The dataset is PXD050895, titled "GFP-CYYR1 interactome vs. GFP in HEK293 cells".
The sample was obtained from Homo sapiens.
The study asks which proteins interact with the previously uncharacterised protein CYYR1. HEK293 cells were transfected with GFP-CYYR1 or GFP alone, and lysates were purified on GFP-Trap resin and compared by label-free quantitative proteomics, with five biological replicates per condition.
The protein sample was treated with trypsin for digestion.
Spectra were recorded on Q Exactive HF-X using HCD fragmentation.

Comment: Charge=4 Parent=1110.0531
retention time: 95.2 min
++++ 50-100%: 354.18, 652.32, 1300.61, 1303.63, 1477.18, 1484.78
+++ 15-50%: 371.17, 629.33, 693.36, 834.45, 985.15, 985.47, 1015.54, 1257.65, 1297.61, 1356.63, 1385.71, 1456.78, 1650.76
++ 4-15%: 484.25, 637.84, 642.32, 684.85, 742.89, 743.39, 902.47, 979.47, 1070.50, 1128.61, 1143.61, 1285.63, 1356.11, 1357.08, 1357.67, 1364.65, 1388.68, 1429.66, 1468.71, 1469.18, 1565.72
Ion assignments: y7 = 834.45; y11 = 1303.63; y11(2+) = 652.32; y13 +FD = 1565.72; y18(2+) = 1070.50; y22(2+) = 1300.61; y23(2+) +Q = 1364.65; y25(3+) +PQ = 985.15; b3 +NQQ = 371.17; b4 +I = 484.25; b8 = 1015.54; b9 +I = 1128.61; b10 +E = 1257.65; b10(2+) = 629.33; b11 +Q = 1385.71; b11(2+) = 693.36; b12 +V = 1484.78; b12(2+) = 742.89; y11-H2O = 1285.63; b11-NH3(2+) = 684.85; a12 = 1456.78; internal PQQ = 354.18; b12(2+) isotope = 743.39
Match: NQQIFLRDIEQVPQQPTYVQALFDFDPQEDGELGFRR (prob. 0.90)
Matched intensity: 68%
Cleavages seen: 13 of 36
Measured neutral mass: 4436.183 Da
Order not fixed by the main ion series: N1-Q3, F5-D8, P13-Q14, P16-V19, Q20-D24, F25-D26, P27-D30, G31-R37